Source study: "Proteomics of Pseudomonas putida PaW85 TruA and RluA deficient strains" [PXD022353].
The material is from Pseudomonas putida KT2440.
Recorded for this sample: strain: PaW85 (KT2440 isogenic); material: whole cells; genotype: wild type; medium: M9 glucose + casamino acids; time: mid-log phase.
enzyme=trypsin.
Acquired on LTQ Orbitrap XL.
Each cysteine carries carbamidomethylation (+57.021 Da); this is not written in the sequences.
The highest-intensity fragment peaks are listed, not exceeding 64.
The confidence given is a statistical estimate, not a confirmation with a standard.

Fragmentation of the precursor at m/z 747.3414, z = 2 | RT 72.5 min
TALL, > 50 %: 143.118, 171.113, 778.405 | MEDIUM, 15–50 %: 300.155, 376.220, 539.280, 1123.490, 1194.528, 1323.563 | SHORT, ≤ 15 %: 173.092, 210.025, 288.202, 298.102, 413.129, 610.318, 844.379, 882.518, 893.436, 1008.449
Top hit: AVEADDDPAAYTQK (0.99)
Modified residues: none | Formula: C63H96N16O26 | Error: +0.1 ppm | Intensity explained: 92% | Bond coverage: 9 of 13 | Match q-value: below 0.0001 | Source protein: HTH-type transcriptional regulator HexR (hexR, Q88P32) | Residues: 85-98 | Species: Pseudomonas putida | Neutral mass: 1492.668 Da
What each peak is:
ion	m/z
a2	143.118
b2	171.113
b3	300.155
y3	376.220
y4	539.280
y5	610.318
y7	778.405
y8	893.436
y9	1008.449
y10	1123.490
y11	1194.528
y12	1323.563